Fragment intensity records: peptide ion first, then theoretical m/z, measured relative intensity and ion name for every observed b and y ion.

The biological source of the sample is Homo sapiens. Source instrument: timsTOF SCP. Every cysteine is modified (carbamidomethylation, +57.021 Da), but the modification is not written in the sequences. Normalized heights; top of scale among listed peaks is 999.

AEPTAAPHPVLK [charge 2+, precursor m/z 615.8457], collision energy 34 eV
260.197(654) y(2)
359.265(351) y(3)
399.187(296) b(4)
456.318(857) y(4)
541.262(629) b(6)
593.377(456) y(5)
690.430(943) y(6)
761.467(537) y(7)
832.504(376) y(8)
933.552(604) y(9)
1030.604(999) y(10)
1084.579(469) b(11)

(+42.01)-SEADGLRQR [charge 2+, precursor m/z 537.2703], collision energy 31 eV
259.092(343) b(2)
303.178(265) y(2)
330.130(999) b(3)
445.157(349) b(4)
459.279(208) y(3)
502.178(479) b(5)
629.384(687) y(5)
744.411(343) y(6)
771.363(161) b(7)
815.448(364) y(7)
899.422(302) b(8)
944.491(307) y(8)

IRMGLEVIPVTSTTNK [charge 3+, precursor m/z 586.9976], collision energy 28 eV
261.156(376) y(2)
350.694(335) b(6)²⁺
362.203(478) y(3)
401.233(438) b(3)
424.230(729) y(8)²⁺
456.770(405) b(8)²⁺
458.254(33) b(4)
463.251(339) y(4)
480.772(397) y(9)²⁺
550.283(270) y(5)
571.338(277) b(5)
651.331(354) y(6)
700.381(314) b(6)
745.400(33) y(14)²⁺
750.399(208) y(7)
799.449(737) b(7)
847.452(999) y(8)
912.534(306) b(8)
960.536(416) y(9)

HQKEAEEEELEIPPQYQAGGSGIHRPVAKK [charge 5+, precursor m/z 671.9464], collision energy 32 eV
266.125(772) b(2)
346.245(729) y(3)
503.319(497) y(9)²⁺
523.262(119) b(4)
546.835(756) y(10)²⁺
555.739(880) b(9)²⁺
575.346(432) y(11)²⁺
603.857(561) y(12)²⁺
612.281(691) b(10)²⁺
639.375(891) y(13)²⁺
676.802(589) b(11)²⁺
703.405(535) y(14)²⁺
733.344(519) b(12)²⁺
781.870(178) b(13)²⁺
784.936(999) y(15)²⁺
830.397(454) b(14)²⁺
852.385(535) b(7)
894.426(162) b(15)²⁺
897.492(513) y(17)²⁺
946.018(486) y(18)²⁺

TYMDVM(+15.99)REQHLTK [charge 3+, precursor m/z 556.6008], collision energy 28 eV
265.118(292) b(2)
361.245(344) y(3)
498.303(190) y(4)
511.186(131) b(4)
521.720(237) b(8)²⁺
579.308(223) y(9)²⁺
626.362(198) y(5)
636.822(213) y(10)²⁺
654.279(49) b(10)²⁺
702.342(999) y(11)²⁺
710.821(475) b(11)²⁺
755.405(220) y(6)
783.874(302) y(12)²⁺
913.391(134) b(7)